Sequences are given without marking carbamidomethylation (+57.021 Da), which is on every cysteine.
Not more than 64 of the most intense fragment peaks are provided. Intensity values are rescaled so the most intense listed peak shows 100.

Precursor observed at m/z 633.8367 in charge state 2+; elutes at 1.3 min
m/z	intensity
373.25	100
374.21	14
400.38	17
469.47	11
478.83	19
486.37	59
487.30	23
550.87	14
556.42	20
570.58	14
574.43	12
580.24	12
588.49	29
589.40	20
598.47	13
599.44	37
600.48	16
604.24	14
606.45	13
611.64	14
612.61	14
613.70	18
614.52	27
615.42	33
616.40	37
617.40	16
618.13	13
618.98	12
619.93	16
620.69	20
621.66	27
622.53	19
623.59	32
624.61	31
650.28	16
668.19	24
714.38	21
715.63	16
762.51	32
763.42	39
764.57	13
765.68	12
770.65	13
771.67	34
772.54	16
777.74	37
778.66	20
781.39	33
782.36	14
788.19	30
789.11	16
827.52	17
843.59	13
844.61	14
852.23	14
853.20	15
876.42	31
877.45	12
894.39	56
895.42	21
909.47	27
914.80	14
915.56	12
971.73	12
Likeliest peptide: EDIFYLIPTR
How sure: 0.99
Alternative assignments: none found
Chemical formula: C60H91N13O17
Precursor mass error: -5.3 ppm
Cleavages seen: 5 of 9
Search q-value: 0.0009
Observed mass: 1265.659 Da
Residues the ladder does not order: E1-I3, P8-R10
Assignments:
373.25	100	y3
374.21	14	y3 isotope
400.38	17	unassigned
469.47	11	unassigned
478.83	19	unassigned
486.37	59	y4
487.30	23	unassigned
550.87	14	unassigned
556.42	20	unassigned
570.58	14	unassigned
574.43	12	unassigned
580.24	12	unassigned
588.49	29	unassigned
589.40	20	unassigned
598.47	13	unassigned
599.44	37	y5
600.48	16	y5 isotope
604.24	14	unassigned
606.45	13	unassigned
611.64	14	unassigned
612.61	14	unassigned
613.70	18	unassigned
614.52	27	unassigned
615.42	33	unassigned
616.40	37	unassigned
617.40	16	unassigned
618.13	13	unassigned
618.98	12	unassigned
619.93	16	unassigned
620.69	20	unassigned
621.66	27	unassigned
622.53	19	unassigned
623.59	32	unassigned
624.61	31	unassigned
650.28	16	b5-H2O
668.19	24	unassigned
714.38	21	unassigned
715.63	16	unassigned
762.51	32	y6
763.42	39	b6-H2O
764.57	13	b6-H2O isotope
765.68	12	unassigned
770.65	13	unassigned
771.67	34	unassigned
772.54	16	unassigned
777.74	37	unassigned
778.66	20	unassigned
781.39	33	b6
782.36	14	b6 isotope
788.19	30	unassigned
789.11	16	unassigned
827.52	17	unassigned
843.59	13	unassigned
844.61	14	unassigned
852.23	14	unassigned
853.20	15	unassigned
876.42	31	unassigned
877.45	12	unassigned
894.39	56	b7
895.42	21	b7 isotope
909.47	27	y7
914.80	14	unassigned
915.56	12	unassigned
971.73	12	unassigned

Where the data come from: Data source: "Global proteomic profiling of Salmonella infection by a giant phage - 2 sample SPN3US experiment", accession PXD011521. Proteolysis: trypsin. What were the spectra measured on? LTQ Orbitrap Velos. Expect fragment mass errors of up to 0.5 m/z.